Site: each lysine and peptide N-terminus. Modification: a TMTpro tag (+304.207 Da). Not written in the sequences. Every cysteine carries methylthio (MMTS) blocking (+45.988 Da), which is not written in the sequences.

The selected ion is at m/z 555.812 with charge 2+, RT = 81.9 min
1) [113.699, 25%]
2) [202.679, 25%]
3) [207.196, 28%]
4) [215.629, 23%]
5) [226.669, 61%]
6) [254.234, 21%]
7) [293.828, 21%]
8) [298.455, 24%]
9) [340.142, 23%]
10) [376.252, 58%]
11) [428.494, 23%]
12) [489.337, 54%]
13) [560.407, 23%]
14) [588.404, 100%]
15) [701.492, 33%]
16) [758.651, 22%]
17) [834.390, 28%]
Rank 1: ALVLELC
Confidence: 90%
Molecular formula: C43[13C]7H88N8[15N]2O13S2 | Explained intensity: 45% | Bond coverage: 4 of 6 | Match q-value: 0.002 | Measured neutral mass: 1109.609 Da | Order not fixed by the main ion series: E5-C7
Peak identities:
* 588.404 = b3
* 376.252 = b1
* 489.337 = b2
* 701.492 = b4
* 560.407 = a3

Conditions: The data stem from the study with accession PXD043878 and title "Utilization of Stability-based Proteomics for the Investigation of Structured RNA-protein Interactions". Sample species: Homo sapiens. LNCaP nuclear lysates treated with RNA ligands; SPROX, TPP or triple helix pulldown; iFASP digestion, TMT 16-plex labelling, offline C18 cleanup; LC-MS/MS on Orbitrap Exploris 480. Proteins were digested with trypsin. How were the spectra acquired? On Orbitrap Exploris 480, using HCD.